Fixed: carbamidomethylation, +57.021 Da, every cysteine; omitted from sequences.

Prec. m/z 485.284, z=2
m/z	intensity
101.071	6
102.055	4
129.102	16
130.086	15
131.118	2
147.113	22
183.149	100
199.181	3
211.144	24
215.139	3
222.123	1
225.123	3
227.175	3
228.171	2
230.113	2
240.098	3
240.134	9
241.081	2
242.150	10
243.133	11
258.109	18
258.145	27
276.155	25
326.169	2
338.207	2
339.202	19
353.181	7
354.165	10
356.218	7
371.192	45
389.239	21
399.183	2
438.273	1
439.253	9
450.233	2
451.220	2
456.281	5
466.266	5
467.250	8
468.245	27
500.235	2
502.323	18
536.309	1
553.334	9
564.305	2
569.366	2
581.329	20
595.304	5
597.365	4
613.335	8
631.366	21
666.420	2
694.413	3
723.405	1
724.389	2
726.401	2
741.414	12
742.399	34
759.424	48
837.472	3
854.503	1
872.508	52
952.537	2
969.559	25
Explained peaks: 101.071 (immonium Q), 102.055 (a1), 129.102 (y1-H2O), 130.086 (y1-NH3), 147.113 (y1), 230.113 (a2), 240.098 (b2-H2O), 241.081 (b2-NH3), 258.109 (b2), 258.145 (y2-H2O), 276.155 (y2), 338.207 (LLE-H2O internal), 339.202 (QIP internal), 353.181 (b3-H2O), 354.165 (b3-NH3), 356.218 (LLE internal), 371.192 (b3), 389.239 (y3), 450.233 (b4-H2O), 451.220 (b4-NH3), 468.245 (b4), 502.323 (y4), 553.334 (a5), 564.305 (b5-NH3), 581.329 (b5), 666.420 (a6), 694.413 (b6), 969.559 (precursor)
Putative peptide: EQIPLLEK (confidence 0.98)
Chemical formula: C44H76N10O14
Calculated monoisotopic mass: 968.5542 Da
Explained intensity: 47%
Bonds covered: 6 of 7
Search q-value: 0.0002
Precursor neutral mass: 968.553 Da
Residues the ladder does not order: E1-Q2

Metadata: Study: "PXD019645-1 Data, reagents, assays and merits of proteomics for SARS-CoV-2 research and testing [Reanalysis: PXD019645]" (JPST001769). Digestion was done with trypsin. Instrument of acquisition: Orbitrap Fusion Lumos.